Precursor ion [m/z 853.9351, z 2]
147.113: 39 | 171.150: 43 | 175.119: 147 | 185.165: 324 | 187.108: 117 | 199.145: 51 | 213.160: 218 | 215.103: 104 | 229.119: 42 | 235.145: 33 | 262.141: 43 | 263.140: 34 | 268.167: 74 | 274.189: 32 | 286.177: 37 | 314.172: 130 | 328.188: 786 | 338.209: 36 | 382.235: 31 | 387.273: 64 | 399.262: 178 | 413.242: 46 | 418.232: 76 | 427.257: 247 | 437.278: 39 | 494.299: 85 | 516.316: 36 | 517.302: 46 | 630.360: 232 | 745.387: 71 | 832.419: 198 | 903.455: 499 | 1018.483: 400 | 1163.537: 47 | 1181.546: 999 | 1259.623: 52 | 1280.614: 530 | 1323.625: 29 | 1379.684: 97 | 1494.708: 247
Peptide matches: {"VIDVVYN[+0.9840]ASN[+0.9840]NELVR": 0.98}
Monoisotopic mass: 1705.8523 Da | Explained intensity: 90% | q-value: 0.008
Identified fragments:
175.12,y1
274.19,y2
387.27,y3
516.32,y4
630.36,y5
745.39,y6
832.42,y7
903.46,y8
1018.48,y9
1181.55,y10
1280.61,y11
1379.68,y12
1494.71,y13
213.16,b2
328.19,b3
427.26,b4
1163.54,y10-H2O
185.17,a2
399.26,a4
171.15,int. VV-CO
187.11,int. DV-CO
199.15,int. VV
215.10,int. DV
229.12,int. ID
235.15,int. VY-CO
263.14,int. VY
314.17,int. DVV

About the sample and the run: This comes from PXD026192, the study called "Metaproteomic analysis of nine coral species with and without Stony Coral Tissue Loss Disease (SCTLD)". Conditions of this sample: organism: Pseudodiploria clivosa; material: coral nubbin (tissue with skeleton). The proteins were cleaved with trypsin. The peptides were measured on Orbitrap Fusion Lumos.